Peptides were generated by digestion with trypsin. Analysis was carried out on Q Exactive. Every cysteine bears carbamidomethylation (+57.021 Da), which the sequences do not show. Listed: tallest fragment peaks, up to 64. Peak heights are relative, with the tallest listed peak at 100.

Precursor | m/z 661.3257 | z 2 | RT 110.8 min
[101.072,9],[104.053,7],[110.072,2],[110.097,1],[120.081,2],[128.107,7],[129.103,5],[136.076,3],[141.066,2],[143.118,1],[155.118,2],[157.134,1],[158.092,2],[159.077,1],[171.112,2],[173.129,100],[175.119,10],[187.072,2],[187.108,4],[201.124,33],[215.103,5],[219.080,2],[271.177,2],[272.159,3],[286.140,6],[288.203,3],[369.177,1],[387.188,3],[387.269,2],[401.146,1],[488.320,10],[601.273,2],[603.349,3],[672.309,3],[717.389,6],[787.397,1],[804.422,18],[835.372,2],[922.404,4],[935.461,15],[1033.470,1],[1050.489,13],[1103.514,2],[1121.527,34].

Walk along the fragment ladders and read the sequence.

The neutral mass calculated from the precursor m/z 661.3257 and charge 2+ is 1320.637 Da.

Here is the y series, read from the C-terminus and starting from water plus a proton (19.018):
y1 175.119: +156.101 = R
y2 288.203: +113.084 = L/I
y3 387.269: +99.066 = V
y4 488.320: +101.051 = T
y5 603.349: +115.029 = D
y6 717.389: +114.040 = N
y7 804.422: +87.033 = S
y8 935.461: +131.039 = M
y9 1050.489: +115.028 = D
y10 1121.527: +71.038 = A
From the final y ion to the full peptide (MH+): 200.12 = a gap that fits L/I + S, or T + V (order open)

b ladder (N-terminus first), start = proton (1.007):
b2 201.124: +200.117 = a gap that fits L/I + S, or T + V (order open)
b3 272.159: +71.035 = A
b4 387.188: +115.029 = D

What the steps support is <200.117>ADMSNDTVLR; they leave the rest open. L is written for L/I.

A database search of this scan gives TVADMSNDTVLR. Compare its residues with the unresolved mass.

200.117: TV, 200.116 by calculation
Total: 1320.634 Da calculated, 1320.637 Da from the precursor.

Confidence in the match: 99%
What each peak is: 104.053 immonium M | 143.118 int VA-CO | 158.092 y1-NH3+ | 159.077 int AD-CO | 171.112 int VA | 173.129 a2+ | 175.119 y1+ | 187.072 int AD | 201.124 b2+ | 219.080 int MS | 271.177 y2-NH3+ | 272.159 b3+ | 286.140 int VAD | 288.203 y2+ | 369.177 b4-H2O+ | 387.188 b4+ | 387.269 y3+ | 488.320 y4+ | 603.349 y5+ | 717.389 y6+ | 787.397 y7-NH3+ | 804.422 y7+ | 935.461 y8+ | 1033.470 y9-NH3+ | 1050.489 y9+ | 1103.514 y10-H2O+ | 1121.527 y10+